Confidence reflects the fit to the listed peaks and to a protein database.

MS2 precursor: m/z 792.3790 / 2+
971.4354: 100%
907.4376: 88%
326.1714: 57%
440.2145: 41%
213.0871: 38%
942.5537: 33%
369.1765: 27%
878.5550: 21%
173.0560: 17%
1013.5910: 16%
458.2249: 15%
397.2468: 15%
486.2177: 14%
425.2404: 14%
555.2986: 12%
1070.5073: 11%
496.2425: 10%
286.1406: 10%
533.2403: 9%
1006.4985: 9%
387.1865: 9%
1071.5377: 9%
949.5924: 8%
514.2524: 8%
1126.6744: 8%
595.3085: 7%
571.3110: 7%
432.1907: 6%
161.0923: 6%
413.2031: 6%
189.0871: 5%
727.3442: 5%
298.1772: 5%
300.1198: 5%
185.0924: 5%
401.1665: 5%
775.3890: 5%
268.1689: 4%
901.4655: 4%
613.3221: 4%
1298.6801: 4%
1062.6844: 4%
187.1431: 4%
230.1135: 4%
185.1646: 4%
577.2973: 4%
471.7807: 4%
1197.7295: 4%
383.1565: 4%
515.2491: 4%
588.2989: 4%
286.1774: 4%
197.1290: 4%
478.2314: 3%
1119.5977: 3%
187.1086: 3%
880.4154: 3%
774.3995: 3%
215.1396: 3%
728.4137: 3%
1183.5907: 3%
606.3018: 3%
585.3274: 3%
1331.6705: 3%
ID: TSPDLVPM(+15.99)GDWTSR(+6.02)
Probability: 99%
Calculated monoisotopic mass: 1582.7393 Da | Backbone bonds with an ion: 8 of 13 | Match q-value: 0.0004 | Protein: AP-2 complex subunit alpha-2 (AP2A2, O94973) | Position in protein: 178-191 | Organism: Homo sapiens | Measured neutral mass: 1582.743 Da
Labelled peaks: 161.0923 -> a2; 189.0871 -> b2; 268.1689 -> y2; 286.1406 -> b3; 300.1198 -> int(SPD); 326.1714 -> int(PDL); 383.1565 -> b4-H2O; 401.1665 -> b4; 413.2031 -> int(SPDL); 425.2404 -> int(PDLV); 486.2177 -> y8++; 496.2425 -> b5-H2O; 514.2524 -> b5; 555.2986 -> y4; 585.3274 -> a6; 595.3085 -> b6-H2O; 613.3221 -> b6; 727.3442 -> y6; 907.4376 -> y8-CH4SO; 971.4354 -> y8; 1070.5073 -> y9; 1183.5907 -> y10; 1331.6705 -> y12-CH4SO

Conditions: The biological source of the sample is Homo sapiens. SILAC HAP1 lysates (RIPA, 500 mM NaCl, sonication) pooled 1:1:1, acetone precipitated, trypsin digested; diGly antibody or TiO2 enrichment, SCX fractionation, StageTips; nanoLC C18 55 cm, DDA top15 HCD on Orbitrap. Sample conditions: strain: HAP1; material: cells; dose: 5 µM; time: 4 hours; extract: diGly (ubiquitin remnant) peptide enrichment. For digestion, trypsin was used. The mass spectrometer used was Q Exactive Plus, with HCD as the fragmentation method.